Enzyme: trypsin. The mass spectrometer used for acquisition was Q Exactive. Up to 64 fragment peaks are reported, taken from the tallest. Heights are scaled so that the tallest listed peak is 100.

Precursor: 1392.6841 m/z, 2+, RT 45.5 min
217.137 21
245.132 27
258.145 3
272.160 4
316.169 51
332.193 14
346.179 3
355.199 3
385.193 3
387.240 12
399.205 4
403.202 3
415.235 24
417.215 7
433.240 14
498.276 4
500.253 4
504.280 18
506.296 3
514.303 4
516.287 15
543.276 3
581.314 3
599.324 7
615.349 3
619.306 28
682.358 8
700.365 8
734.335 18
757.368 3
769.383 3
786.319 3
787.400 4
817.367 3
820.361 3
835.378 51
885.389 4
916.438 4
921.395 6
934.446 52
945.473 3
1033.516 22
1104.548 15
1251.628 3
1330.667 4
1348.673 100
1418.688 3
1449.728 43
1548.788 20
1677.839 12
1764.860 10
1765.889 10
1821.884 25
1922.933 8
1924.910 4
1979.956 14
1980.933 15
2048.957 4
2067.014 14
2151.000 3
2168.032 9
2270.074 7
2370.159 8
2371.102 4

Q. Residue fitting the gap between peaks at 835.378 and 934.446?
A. Here the gap is 99.068, a match for valine (V) with its residue mass of 99.068.

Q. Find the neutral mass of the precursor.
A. 2783.354 Da, found by subtracting 1.00728 from the m/z and multiplying the difference by 2.

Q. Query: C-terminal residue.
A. Lysine [K].

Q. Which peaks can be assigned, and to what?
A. 1348.673 y(13), 934.446 y(9), 316.169 b(3), 835.378 y(8), 1449.728 y(14), 619.306 y(6), 245.132 b(2), 1821.884 y(18), 415.235 b(4), 1033.516 y(10), 217.137 a(2), 1548.788 y(15), 504.280 y(5), 734.335 y(7), 1104.548 y(11), 516.287 b(5), 332.193 y(3), 1979.956 y(20), 433.240 y(4), 387.240 a(4), 1677.839 y(16), 1764.860 y(17), 2168.032 y(22), 700.365 b(7)-H2O, 1922.933 y(19), 417.215 int. TPFA, 599.324 b(6)-H2O, 514.303 int. PFAVV, 272.160 int. AVT, 498.276 b(5)-H2O, 1330.667 y(13)-H2O, 787.400 b(8)-H2O, 2048.957 y(21)-H2O, 916.438 y(9)-H2O, 1418.688 b(15)-H2O, 2151.000 y(22)-NH3, 1251.628 y(12), 346.179 int. TPF, 817.367 y(8)-H2O, 615.349 int. PFAVVT, 945.473 b(10)-H2O, 258.145 y(2)-NH3

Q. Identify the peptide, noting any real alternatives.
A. MIAVTTTSGTGSEVTPFAVVTDDATGQK
Assignment confidence: 0.99

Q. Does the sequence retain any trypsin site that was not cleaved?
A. No.

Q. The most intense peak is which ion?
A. m/z 1348.673 is assigned as y(13), that is, the last 13 residues (PFAVVTDDATGQK), charge 1+.

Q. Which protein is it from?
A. Aldehyde-alcohol dehydrogenase (adhE, A0A2T9QFM1), residues 592 to 619.